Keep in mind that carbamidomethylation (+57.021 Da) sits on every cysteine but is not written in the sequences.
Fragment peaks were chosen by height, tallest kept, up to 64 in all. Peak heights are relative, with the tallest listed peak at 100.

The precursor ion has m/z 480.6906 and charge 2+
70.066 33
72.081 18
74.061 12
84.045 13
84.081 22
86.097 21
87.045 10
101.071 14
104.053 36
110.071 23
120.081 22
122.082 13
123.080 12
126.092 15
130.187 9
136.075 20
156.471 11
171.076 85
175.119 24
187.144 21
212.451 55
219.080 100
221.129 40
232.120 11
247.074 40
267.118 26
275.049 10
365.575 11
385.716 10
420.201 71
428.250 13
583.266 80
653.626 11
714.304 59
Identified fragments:
175.119,y1 +R
420.201,y4 +GGM
583.266,y5 +Y
714.304,y6 +M
247.074,b2 +DM
219.080,a2
104.053,M immonium
136.075,Y immonium
Match: DMMYGGMR (98%)
Modified residues: none; Calculated monoisotopic mass: 959.3663 Da; Error: +0.3 ppm; Matched intensity: 44%; Bond coverage: 4 of 7; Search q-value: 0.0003; Source protein: Citrate synthase, mitochondrial (CS, O75390); Protein's organism: Homo sapiens; Measured neutral mass: 959.367 Da; Termini: one end was not made by the enzyme

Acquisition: The sample was taken from Homo sapiens. Experimental condition: strain: SGBS; material: differentiating adipocytes (cells); treatment: adipogenic differentiation; extract: acetyl-lysine immunoaffinity enriched peptides. Digestion: trypsin. Which instrument? Q Exactive HF.